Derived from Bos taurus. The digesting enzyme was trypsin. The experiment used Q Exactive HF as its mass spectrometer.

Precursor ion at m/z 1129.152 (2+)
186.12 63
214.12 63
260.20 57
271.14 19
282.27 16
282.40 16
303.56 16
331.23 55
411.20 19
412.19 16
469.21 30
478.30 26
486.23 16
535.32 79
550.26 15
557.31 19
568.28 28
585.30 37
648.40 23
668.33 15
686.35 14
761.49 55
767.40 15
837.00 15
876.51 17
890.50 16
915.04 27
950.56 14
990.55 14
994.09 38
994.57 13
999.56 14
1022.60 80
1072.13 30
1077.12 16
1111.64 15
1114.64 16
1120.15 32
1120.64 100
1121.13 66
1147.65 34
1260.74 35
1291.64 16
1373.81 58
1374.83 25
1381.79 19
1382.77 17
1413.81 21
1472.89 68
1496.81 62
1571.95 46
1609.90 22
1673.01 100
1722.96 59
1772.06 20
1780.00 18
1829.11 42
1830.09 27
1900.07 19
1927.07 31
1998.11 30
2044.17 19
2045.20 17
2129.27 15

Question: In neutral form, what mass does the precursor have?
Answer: 2256.289 Da, calculated as (m/z − 1.00728) × 2.

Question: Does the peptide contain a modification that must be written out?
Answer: No modification to report.

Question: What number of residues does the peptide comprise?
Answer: It contains 22 residues.

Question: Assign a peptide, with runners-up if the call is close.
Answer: NVGSAGVTVVIIRDDLLGFALK [99%]

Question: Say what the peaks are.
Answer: 260.20 -> y2, 331.23 -> y3, 478.30 -> y4, 535.32 -> y5, 648.40 -> y6, 761.49 -> y7, 876.51 -> y8, 1147.65 -> y10, 1260.74 -> y11, 1373.81 -> y12, 1472.89 -> y13, 1571.95 -> y14, 1673.01 -> y15, 837.00 -> y15 2+, 1772.06 -> y16, 1829.11 -> y17, 915.04 -> y17 2+, 950.56 -> y18 2+, 994.09 -> y19 2+, 2044.17 -> y20, 1022.60 -> y20 2+, 1072.13 -> y21 2+, 214.12 -> b2, 271.14 -> b3, 486.23 -> b6, 585.30 -> b7, 686.35 -> b8, 1381.79 -> b14, 1496.81 -> b15, 1609.90 -> b16, 1722.96 -> b17, 1780.00 -> b18, 890.50 -> b18 2+, 1927.07 -> b19, 1998.11 -> b20, 999.56 -> b20 2+, 411.20 -> b5-H2O, 412.19 -> b5-NH3, 469.21 -> b6-NH3, 568.28 -> b7-NH3, 668.33 -> b8-H2O, 767.40 -> b9-H2O, 990.55 -> b20-H2O 2+, 186.12 -> a2, 557.31 -> a7, 1120.15 -> prec-H2O 2+, 1120.64 -> prec-NH3 2+

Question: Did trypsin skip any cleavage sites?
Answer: After R13; 1 in total.

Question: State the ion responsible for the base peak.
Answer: The peak at m/z 1673.01 is the ion y15, which here means the last 15 residues (TVVIIRDDLLGFALK), charge 1+.

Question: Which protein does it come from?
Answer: Phosphoserine aminotransferase (PSAT1, A0A3S5ZPF7), residues 269 to 290.